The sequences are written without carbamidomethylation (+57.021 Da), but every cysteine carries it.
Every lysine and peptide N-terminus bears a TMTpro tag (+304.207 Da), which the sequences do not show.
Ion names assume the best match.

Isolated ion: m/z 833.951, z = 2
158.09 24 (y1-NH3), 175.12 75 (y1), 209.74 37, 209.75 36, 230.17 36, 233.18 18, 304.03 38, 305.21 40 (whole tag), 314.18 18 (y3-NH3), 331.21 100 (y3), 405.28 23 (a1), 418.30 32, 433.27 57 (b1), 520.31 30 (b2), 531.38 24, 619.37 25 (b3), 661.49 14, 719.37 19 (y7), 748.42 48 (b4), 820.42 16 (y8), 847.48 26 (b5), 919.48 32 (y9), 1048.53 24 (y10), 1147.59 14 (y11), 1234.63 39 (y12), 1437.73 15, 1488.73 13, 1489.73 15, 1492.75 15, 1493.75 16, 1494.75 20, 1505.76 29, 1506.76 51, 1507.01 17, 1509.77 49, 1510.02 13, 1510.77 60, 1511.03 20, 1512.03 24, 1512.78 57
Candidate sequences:
1. QSVEVTGTTEGVR (prob. 99%)
Matched intensity: 48%; Bonds covered: 8 of 12; Termini: one end was not made by the enzyme; Order not fixed by the main ion series: G7-E10, G11-V12

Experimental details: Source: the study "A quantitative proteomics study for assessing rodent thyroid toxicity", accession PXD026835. The analysed material came from Rattus norvegicus. The sample: strain: Wistar (RjHan:WI), male; material: liver; fraction: 1. enzyme=trypsin. Setup: Q Exactive HF, HCD.